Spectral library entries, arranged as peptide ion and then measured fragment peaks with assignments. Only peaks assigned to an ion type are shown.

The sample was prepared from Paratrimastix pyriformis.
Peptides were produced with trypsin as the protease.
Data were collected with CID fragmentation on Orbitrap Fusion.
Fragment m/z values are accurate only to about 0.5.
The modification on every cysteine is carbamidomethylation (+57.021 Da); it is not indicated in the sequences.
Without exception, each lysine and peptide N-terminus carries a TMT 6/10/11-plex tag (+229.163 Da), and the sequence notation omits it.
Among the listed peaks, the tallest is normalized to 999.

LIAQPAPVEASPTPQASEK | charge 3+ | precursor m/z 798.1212
1505.02;108 "b_13"
1307.90;382 "b_11 iso1"
1306.96;372 "b_11"
1245.82;26 "y_10 iso1"
1244.82;45 "y_10"
1220.86;138 "b_10 iso1"
1219.86;177 "b_10"
1174.90;142 "y_9 iso1"
1173.76;176 "y_9"
1148.73;80 "b_9"
1087.88;750 "y_8 iso1"
1086.74;980 "y_8"
1068.65;161 "y_8-H2O"
1020.75;98 "b_8 iso1"
1019.74;148 "b_8"
990.69;47 "y_7 iso1"
989.55;90 "y_7"
901.44;191 "b_16++"
889.61;238 "y_6 iso1"
888.52;419 "y_6"
869.86;88 "y_15++"
824.70;502 "b_6 iso1"
823.56;999 "b_6"
774.51;48 "y_5-NH3"
753.26;318 "b_13++"
744.19;140 "b_13-H2O++"
693.66;94 "b_12-H2O++"
663.35;164 "y_4"
656.66;143 "b_4 iso1"
655.51;447 "b_4"
654.21;986 "b_11++"
645.16;207 "b_11-H2O++"
623.07;138 "y_10++"
613.98;99 "y_10-H2O++"
610.63;766 "b_10++"
593.40;47 "y_3 iso1"
592.34;182 "y_3"
587.59;463 "y_9++"
578.50;83 "y_9-H2O++"
544.04;927 "y_8++"
527.50;72 "b_3"
505.35;76 "y_2"
456.40;58 "b_2"
444.99;742 "y_6++"
412.45;91 "b_6++"
Conf.: 99%